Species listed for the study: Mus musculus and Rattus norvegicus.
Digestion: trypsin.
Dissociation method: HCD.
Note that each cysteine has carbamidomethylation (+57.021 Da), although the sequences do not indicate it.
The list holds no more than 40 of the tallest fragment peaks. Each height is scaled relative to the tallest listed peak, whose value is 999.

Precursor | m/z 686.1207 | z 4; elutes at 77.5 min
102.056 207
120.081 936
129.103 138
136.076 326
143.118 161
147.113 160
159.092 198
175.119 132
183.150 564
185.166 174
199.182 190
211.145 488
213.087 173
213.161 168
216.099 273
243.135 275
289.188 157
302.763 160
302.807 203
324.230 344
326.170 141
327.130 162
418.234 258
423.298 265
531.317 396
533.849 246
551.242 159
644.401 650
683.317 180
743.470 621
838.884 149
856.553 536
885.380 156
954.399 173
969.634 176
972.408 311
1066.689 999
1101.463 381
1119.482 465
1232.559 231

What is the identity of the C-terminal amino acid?
Lysine, K.

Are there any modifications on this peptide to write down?
Yes, list oxidation on M3.

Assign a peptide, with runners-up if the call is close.
AVM[Oxidation]DHISDSFLETNVPLLVLIEAAK 99%

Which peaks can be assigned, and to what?
Imm-E at 102.056 | Imm-F at 120.081 | y1-H2O at 129.103 | a2 at 143.118 | y1 at 147.113 | internal-PL-CO at 183.150 | internal-LV-CO at 185.166 | internal-PL at 211.145 | internal-LV at 213.161 | internal-TN at 216.099 | internal-LE at 243.135 | y3 at 289.188 | internal-PLL at 324.230 | y4 at 418.234 | internal-VPLL at 423.298 | y5 at 531.317 | y10^2 at 533.849 | b10-H2O^2 at 551.242 | y6 at 644.401 | b6 at 683.317 | y7 at 743.470 | y8 at 856.553 | b8 at 885.380 | b9-H2O at 954.399 | y9 at 969.634 | b9 at 972.408 | y10 at 1066.689 | b10-H2O at 1101.463 | b10 at 1119.482 | b11 at 1232.559